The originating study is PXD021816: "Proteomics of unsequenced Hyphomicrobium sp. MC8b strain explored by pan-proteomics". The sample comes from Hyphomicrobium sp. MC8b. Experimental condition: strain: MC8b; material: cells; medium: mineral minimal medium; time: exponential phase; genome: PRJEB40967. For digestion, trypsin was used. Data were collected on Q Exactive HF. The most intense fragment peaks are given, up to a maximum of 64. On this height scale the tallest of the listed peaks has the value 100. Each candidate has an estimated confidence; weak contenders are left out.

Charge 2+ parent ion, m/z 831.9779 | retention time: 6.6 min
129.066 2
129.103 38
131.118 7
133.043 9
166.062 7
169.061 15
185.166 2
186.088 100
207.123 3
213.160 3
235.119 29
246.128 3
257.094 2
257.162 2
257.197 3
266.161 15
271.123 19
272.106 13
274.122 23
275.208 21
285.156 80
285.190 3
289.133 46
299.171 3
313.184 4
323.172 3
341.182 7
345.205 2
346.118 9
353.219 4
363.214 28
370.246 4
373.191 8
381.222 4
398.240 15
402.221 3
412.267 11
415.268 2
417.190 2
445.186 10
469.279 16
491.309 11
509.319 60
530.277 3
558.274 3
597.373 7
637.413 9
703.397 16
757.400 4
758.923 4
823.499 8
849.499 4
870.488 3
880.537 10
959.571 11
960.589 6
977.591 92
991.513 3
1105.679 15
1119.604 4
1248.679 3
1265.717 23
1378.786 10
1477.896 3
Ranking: {"GQVLC(+57.02)KPGSVKPHKK": "99%"}
Modified residues: carbamidomethylation on C5 | Molecular formula: C73H127N23O19S | Calculated monoisotopic mass: 1661.9399 Da | Mass error: +0.8 ppm | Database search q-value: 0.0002 | Residues the ladder does not order: G1-Q2, G8-V10
Annotation:
275.208 → y2
412.267 → y3
509.319 → y4
637.413 → y5
880.537 → y8
977.591 → y9
1105.679 → y10
1265.717 → y11
1378.786 → y12
186.088 → b2
285.156 → b3
398.240 → b4
558.274 → b5
758.923 → b14^2
129.103 → y1-H2O
257.197 → y2-H2O
491.309 → y4-H2O
959.571 → y9-H2O
1248.679 → y11-NH3
169.061 → b2-NH3
257.162 → a3
370.246 → a4
530.277 → a5
185.166 → internal VL-CO
207.123 → internal PH-CO
213.160 → internal VL
235.119 → internal PH
246.128 → internal LC(+57.02)-CO
266.161 → internal HK
274.122 → internal LC(+57.02)
289.133 → internal C(+57.02)K
341.182 → internal PGSV
363.214 → internal KPH
373.191 → internal VLC(+57.02)
469.279 → internal PGSVK
133.043 → immonium C(cam)